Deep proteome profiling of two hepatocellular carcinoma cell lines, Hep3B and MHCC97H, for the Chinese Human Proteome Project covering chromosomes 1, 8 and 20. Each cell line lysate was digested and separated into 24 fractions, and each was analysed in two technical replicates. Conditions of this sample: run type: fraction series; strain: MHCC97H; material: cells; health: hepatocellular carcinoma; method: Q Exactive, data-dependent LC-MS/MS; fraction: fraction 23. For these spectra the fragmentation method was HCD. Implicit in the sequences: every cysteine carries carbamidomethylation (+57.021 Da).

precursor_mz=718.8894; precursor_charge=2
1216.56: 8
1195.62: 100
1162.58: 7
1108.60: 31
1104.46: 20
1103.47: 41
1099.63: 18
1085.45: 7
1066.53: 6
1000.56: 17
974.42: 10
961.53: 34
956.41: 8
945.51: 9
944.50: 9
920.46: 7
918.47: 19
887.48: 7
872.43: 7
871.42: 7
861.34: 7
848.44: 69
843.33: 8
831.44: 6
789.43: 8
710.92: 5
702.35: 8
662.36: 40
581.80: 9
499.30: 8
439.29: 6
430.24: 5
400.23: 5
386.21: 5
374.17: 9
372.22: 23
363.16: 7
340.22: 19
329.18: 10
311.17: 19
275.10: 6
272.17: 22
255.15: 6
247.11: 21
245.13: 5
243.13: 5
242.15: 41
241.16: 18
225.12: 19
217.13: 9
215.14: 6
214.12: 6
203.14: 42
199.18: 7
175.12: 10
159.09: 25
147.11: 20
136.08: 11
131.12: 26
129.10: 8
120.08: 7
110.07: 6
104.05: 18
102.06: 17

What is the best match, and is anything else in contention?
IQSFLWYLNPR
Confidence: 99%

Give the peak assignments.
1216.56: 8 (none)
1195.62: 100 (y9)
1162.58: 7 (none)
1108.60: 31 (y8)
1104.46: 20 (none)
1103.47: 41 (none)
1099.63: 18 (none)
1085.45: 7 (none)
1066.53: 6 (none)
1000.56: 17 (none)
974.42: 10 (none)
961.53: 34 (y7)
956.41: 8 (none)
945.51: 9 (y7-17 13C)
944.50: 9 (y7-17)
920.46: 7 (none)
918.47: 19 (none)
887.48: 7 (none)
872.43: 7 (none)
871.42: 7 (none)
861.34: 7 (none)
848.44: 69 (y6)
843.33: 8 (none)
831.44: 6 (none)
789.43: 8 (none)
710.92: 5 (none)
702.35: 8 (none)
662.36: 40 (y5)
581.80: 9 (none)
499.30: 8 (y4)
439.29: 6 (none)
430.24: 5 (none)
400.23: 5 (none)
386.21: 5 (none)
374.17: 9 (none)
372.22: 23 (none)
363.16: 7 (QSF internal)
340.22: 19 (none)
329.18: 10 (b3)
311.17: 19 (b3-18)
275.10: 6 (none)
272.17: 22 (y2)
255.15: 6 (y2-17)
247.11: 21 (none)
245.13: 5 (none)
243.13: 5 (none)
242.15: 41 (b2)
241.16: 18 (none)
225.12: 19 (b2-17)
217.13: 9 (none)
215.14: 6 (none)
214.12: 6 (none)
203.14: 42 (none)
199.18: 7 (none)
175.12: 10 (y1)
159.09: 25 (imm W)
147.11: 20 (none)
136.08: 11 (imm Y)
131.12: 26 (none)
129.10: 8 (none)
120.08: 7 (imm F)
110.07: 6 (none)
104.05: 18 (none)
102.06: 17 (none)

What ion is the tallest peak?
For m/z 1195.62, the assignment is y9: the last 9 residues (SFLWYLNPR), charge 1+.